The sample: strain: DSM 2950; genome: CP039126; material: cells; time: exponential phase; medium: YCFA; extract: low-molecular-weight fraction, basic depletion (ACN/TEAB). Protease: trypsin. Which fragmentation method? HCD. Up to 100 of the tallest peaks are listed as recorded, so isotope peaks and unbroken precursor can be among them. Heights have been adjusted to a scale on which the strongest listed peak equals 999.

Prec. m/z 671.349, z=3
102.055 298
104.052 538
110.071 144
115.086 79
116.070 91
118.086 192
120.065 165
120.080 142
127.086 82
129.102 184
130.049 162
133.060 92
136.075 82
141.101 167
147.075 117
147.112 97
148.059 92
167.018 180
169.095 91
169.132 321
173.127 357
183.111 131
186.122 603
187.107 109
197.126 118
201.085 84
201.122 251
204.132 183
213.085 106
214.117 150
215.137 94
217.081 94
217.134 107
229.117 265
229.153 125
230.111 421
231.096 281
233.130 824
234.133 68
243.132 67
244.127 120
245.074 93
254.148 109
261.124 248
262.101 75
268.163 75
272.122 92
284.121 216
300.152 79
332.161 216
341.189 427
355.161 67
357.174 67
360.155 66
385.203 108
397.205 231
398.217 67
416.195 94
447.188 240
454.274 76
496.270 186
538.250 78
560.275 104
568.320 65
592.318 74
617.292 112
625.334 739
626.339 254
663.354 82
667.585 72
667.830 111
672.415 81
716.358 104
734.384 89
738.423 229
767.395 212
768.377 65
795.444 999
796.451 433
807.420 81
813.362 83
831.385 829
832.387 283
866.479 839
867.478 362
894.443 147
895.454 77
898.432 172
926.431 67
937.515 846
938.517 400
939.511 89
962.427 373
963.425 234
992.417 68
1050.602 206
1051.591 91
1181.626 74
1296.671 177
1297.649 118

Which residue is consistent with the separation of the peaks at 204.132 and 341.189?
Peak-to-peak difference 137.057; matches histidine (H), residue mass 137.059.

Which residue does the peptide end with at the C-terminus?
Lysine, K.

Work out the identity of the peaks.
immonium M at 104.05; immonium H at 110.07; y1-18 at 129.10; y1 at 147.11; y2-18 at 186.12; y2-17 at 187.11; b2-64 at 197.13; int DL-28 at 201.12; y2 at 204.13; int DL at 229.12; a2 at 233.13; a2 13C at 234.13; b2 at 261.12; b3-64 at 268.16; int GVD at 272.12; int IAD at 300.15; b3 at 332.16; y3 at 341.19; int ADLG at 357.17; int DML at 360.16; int DLGV at 385.20; y8^2 at 398.22; b4 at 447.19; y4 at 454.27; b5-64 at 496.27; b5 at 560.28; y5 at 568.32; b6 at 617.29; y6 at 625.33; y6 13C at 626.34; b7 at 716.36; y7 at 738.42; y8 at 795.44; y8 13C at 796.45; b8-18 at 813.36; b8 at 831.39; b8 13C at 832.39; y9 at 866.48; y9 13C at 867.48; b9-64 at 898.43; y10 at 937.52; y10 13C at 938.52; b9 at 962.43; b9 13C at 963.43; y11 at 1050.60; y12 at 1181.63; y13 at 1296.67

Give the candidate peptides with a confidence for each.
M[Oxidation]IADLGVDMLAAGIGNIHGK - confident

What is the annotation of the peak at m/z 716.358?
The ion observed at m/z 716.358 is b7. It represents the first 7 residues (MIADLGV), charge 1+.

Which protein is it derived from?
Fructose-bisphosphate aldolase (fba_4, A0ABZ0U9V9), residues 194 to 213.